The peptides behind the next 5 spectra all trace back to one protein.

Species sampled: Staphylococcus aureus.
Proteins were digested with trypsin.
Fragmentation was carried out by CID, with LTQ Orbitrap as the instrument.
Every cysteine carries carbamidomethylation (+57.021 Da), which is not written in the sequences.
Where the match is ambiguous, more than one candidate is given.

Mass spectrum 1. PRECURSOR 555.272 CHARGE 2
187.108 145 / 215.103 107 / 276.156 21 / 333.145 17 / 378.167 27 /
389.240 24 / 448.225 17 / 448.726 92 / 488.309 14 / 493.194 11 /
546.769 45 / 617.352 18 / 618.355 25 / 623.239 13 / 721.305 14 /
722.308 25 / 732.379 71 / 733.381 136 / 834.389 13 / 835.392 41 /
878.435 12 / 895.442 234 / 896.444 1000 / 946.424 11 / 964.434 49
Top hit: DVYDEVLEK (99%)
Matched peaks:
187.108 145 (a2) / 215.103 107 (b2) / 276.156 21 (y2) / 333.145 17 (unknown) / 378.167 27 (b3) /
389.240 24 (y3) / 448.225 17 (y7^2+) / 448.726 92 (unknown) / 488.309 14 (y4) / 493.194 11 (b4) /
546.769 45 (unknown) / 617.352 18 (y5) / 618.355 25 (unknown) / 623.239 13 (unknown) / 721.305 14 (b6) /
722.308 25 (unknown) / 732.379 71 (y6) / 733.381 136 (unknown) / 834.389 13 (b7) / 835.392 41 (unknown) /
878.435 12 (unknown) / 895.442 234 (y7) / 896.444 1000 (unknown) / 946.424 11 (unknown) / 964.434 49 (unknown)

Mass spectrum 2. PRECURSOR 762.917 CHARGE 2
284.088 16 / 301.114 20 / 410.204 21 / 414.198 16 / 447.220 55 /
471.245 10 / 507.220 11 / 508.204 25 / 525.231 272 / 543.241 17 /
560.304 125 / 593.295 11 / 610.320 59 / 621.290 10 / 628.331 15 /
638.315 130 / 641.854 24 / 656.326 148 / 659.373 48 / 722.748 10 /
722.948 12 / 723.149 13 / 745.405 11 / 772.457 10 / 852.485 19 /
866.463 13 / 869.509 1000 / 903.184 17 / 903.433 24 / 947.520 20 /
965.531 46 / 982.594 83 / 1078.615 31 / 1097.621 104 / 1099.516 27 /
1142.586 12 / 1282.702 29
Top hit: ELGQDIPLVINGEK (99%)
Matched peaks:
284.088 16 (unknown) / 301.114 20 (internal GQD) / 410.204 21 (b4-H2O) / 414.198 16 (internal LGQD) / 447.220 55 (y4) /
471.245 10 (unknown) / 507.220 11 (unknown) / 508.204 25 (unknown) / 525.231 272 (b5-H2O) / 543.241 17 (b5) /
560.304 125 (y5) / 593.295 11 (unknown) / 610.320 59 (unknown) / 621.290 10 (unknown) / 628.331 15 (a6) /
638.315 130 (b6-H2O) / 641.854 24 (y12^2+) / 656.326 148 (b6) / 659.373 48 (y6) / 722.748 10 (unknown) /
722.948 12 (unknown) / 723.149 13 (unknown) / 745.405 11 (unknown) / 772.457 10 (y7) / 852.485 19 (y8-NH3) /
866.463 13 (b8) / 869.509 1000 (y8) / 903.184 17 (unknown) / 903.433 24 (unknown) / 947.520 20 (b9-H2O) /
965.531 46 (b9) / 982.594 83 (y9) / 1078.615 31 (b10) / 1097.621 104 (y10) / 1099.516 27 (unknown) /
1142.586 12 (unknown) / 1282.702 29 (y12)

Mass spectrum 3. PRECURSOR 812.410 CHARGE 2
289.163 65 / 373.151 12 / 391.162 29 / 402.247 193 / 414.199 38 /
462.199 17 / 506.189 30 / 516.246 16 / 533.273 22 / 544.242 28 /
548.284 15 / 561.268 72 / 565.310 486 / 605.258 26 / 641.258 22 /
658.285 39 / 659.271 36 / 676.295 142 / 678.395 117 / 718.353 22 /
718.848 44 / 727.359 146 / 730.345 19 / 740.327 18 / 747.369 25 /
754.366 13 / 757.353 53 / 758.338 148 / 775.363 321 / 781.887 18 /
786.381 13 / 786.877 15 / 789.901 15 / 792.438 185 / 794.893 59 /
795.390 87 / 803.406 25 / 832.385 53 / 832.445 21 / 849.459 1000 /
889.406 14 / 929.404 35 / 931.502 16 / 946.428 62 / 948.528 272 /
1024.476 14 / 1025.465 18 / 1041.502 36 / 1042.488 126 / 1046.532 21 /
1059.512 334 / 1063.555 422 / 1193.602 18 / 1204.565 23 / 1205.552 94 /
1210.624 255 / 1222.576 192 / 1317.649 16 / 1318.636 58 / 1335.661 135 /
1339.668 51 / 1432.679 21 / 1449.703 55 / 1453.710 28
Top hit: AVNEFDVGNLYLNR (99%)
Matched peaks:
289.163 65 (y2) / 373.151 12 (internal NEF-H2O) / 391.162 29 (internal NEF) / 402.247 193 (y3) / 414.199 38 (b4) /
462.199 17 (unknown) / 506.189 30 (internal NEFD) / 516.246 16 (unknown) / 533.273 22 (a5) / 544.242 28 (b5-NH3) /
548.284 15 (y4-NH3) / 561.268 72 (b5) / 565.310 486 (y4) / 605.258 26 (unknown) / 641.258 22 (unknown) /
658.285 39 (b6-H2O) / 659.271 36 (b6-NH3) / 676.295 142 (b6) / 678.395 117 (y5) / 718.353 22 (y12-H2O^2+) /
718.848 44 (y12-NH3^2+) / 727.359 146 (y12^2+) / 730.345 19 (unknown) / 740.327 18 (unknown) / 747.369 25 (a7) /
754.366 13 (unknown) / 757.353 53 (b7-H2O) / 758.338 148 (b7-NH3) / 775.363 321 (b7) / 781.887 18 (unknown) /
786.381 13 (unknown) / 786.877 15 (unknown) / 789.901 15 (unknown) / 792.438 185 (y6) / 794.893 59 (unknown) /
795.390 87 (unknown) / 803.406 25 (prec-H2O^2+) / 832.385 53 (b8) / 832.445 21 (unknown) / 849.459 1000 (y7) /
889.406 14 (unknown) / 929.404 35 (b9-NH3) / 931.502 16 (y8-NH3) / 946.428 62 (b9) / 948.528 272 (y8) /
1024.476 14 (unknown) / 1025.465 18 (unknown) / 1041.502 36 (b10-H2O) / 1042.488 126 (b10-NH3) / 1046.532 21 (y9-NH3) /
1059.512 334 (b10) / 1063.555 422 (y9) / 1193.602 18 (y10-NH3) / 1204.565 23 (b11-H2O) / 1205.552 94 (b11-NH3) /
1210.624 255 (y10) / 1222.576 192 (b11) / 1317.649 16 (b12-H2O) / 1318.636 58 (b12-NH3) / 1335.661 135 (b12) /
1339.668 51 (y11) / 1432.679 21 (b13-NH3) / 1449.703 55 (b13) / 1453.710 28 (y12)

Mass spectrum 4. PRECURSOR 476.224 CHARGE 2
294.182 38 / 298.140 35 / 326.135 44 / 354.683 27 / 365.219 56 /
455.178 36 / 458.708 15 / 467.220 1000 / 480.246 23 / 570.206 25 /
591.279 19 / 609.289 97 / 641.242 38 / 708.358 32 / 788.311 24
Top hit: QDVEDAFK (99%)
Matched peaks:
294.182 38 (y2) / 298.140 35 (unknown) / 326.135 44 (b3-NH3) / 354.683 27 (y6^2+) / 365.219 56 (y3) /
455.178 36 (b4-NH3) / 458.708 15 (unknown) / 467.220 1000 (prec-H2O^2+) / 480.246 23 (y4) / 570.206 25 (b5-NH3) /
591.279 19 (y5-H2O) / 609.289 97 (y5) / 641.242 38 (b6-NH3) / 708.358 32 (y6) / 788.311 24 (b7-NH3)

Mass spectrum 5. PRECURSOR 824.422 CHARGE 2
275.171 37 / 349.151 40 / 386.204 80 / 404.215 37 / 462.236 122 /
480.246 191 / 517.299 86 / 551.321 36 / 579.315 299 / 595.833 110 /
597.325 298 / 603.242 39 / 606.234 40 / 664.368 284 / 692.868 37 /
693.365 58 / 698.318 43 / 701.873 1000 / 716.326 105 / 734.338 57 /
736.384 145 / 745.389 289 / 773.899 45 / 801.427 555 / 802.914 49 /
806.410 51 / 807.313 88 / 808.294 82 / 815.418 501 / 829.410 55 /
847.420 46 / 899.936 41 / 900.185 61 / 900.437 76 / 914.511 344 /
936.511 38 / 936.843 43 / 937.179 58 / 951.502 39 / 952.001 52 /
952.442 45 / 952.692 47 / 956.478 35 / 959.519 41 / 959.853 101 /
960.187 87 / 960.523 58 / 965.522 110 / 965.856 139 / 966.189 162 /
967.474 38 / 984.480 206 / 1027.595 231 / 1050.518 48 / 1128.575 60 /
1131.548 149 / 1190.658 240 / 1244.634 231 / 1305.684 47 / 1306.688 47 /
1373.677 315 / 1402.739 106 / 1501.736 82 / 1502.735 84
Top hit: TGSPDYLLHFLEQK (99%)
Matched peaks:
275.171 37 (y2) / 349.151 40 (unknown) / 386.204 80 (y3-H2O) / 404.215 37 (y3) / 462.236 122 (unknown) /
480.246 191 (unknown) / 517.299 86 (y4) / 551.321 36 (unknown) / 579.315 299 (unknown) / 595.833 110 (y9^2+) /
597.325 298 (unknown) / 603.242 39 (b6-H2O) / 606.234 40 (unknown) / 664.368 284 (y5) / 692.868 37 (y11-H2O^2+) /
693.365 58 (y11-NH3^2+) / 698.318 43 (unknown) / 701.873 1000 (y11^2+) / 716.326 105 (b7-H2O) / 734.338 57 (b7) /
736.384 145 (y12-H2O^2+) / 745.389 289 (y12^2+) / 773.899 45 (y13^2+) / 801.427 555 (y6) / 802.914 49 (unknown) /
806.410 51 (unknown) / 807.313 88 (unknown) / 808.294 82 (unknown) / 815.418 501 (prec-H2O^2+) / 829.410 55 (b8-H2O) /
847.420 46 (b8) / 899.936 41 (unknown) / 900.185 61 (unknown) / 900.437 76 (unknown) / 914.511 344 (y7) /
936.511 38 (unknown) / 936.843 43 (unknown) / 937.179 58 (unknown) / 951.502 39 (unknown) / 952.001 52 (unknown) /
952.442 45 (unknown) / 952.692 47 (unknown) / 956.478 35 (unknown) / 959.519 41 (unknown) / 959.853 101 (unknown) /
960.187 87 (unknown) / 960.523 58 (unknown) / 965.522 110 (unknown) / 965.856 139 (unknown) / 966.189 162 (unknown) /
967.474 38 (unknown) / 984.480 206 (b9) / 1027.595 231 (y8) / 1050.518 48 (unknown) / 1128.575 60 (unknown) /
1131.548 149 (b10) / 1190.658 240 (y9) / 1244.634 231 (b11) / 1305.684 47 (y10) / 1306.688 47 (y10 M+1) /
1373.677 315 (b12) / 1402.739 106 (y11) / 1501.736 82 (b13) / 1502.735 84 (b13 M+1)

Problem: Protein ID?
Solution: 1-pyrroline-5-carboxylate dehydrogenase (rocA, P63939).

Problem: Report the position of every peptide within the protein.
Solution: ELGQDIPLVINGEK (32-45), QDVEDAFK (73-80), DVYDEVLEK (331-339), AVNEFDVGNLYLNR (458-471), TGSPDYLLHFLEQK (495-508).

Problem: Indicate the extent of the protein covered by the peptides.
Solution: Sequence coverage is 11% (59 of 514 residues).